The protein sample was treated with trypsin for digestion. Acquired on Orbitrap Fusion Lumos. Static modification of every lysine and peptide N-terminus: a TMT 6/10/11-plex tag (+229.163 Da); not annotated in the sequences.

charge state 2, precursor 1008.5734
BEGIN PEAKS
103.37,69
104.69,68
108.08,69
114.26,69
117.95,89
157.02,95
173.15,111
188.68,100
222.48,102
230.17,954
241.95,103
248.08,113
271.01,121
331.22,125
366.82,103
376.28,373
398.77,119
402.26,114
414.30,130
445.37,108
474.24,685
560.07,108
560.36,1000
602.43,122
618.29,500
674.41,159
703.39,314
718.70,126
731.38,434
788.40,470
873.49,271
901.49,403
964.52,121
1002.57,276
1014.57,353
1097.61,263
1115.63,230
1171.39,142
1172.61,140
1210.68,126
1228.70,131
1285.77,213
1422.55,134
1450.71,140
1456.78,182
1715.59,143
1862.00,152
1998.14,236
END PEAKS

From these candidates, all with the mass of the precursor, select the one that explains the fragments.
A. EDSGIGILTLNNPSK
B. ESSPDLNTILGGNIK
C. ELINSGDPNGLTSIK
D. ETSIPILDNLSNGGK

Choose A, EDSGIGILTLNNPSK. The b and y ions that match come to 13 for A, 1 for B, 1 for C and 1 for D.

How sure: confident, 99%
Fragment matches: 230.17 [tag ion], 331.22 [a(1)], 376.28 [y(1)], 474.24 [b(2)], 560.36 [y(3)], 618.29 [b(4)], 674.41 [y(4)], 703.39 [a(5)], 731.38 [b(5)], 788.40 [b(6)], 873.49 [a(7)], 901.49 [b(7)], 1002.57 [y(7)], 1014.57 [b(8)], 1097.61 [b(9)-H2O], 1210.68 [b(10)-H2O], 1228.70 [b(10)], 1285.77 [y(10)], 1456.78 [b(12)]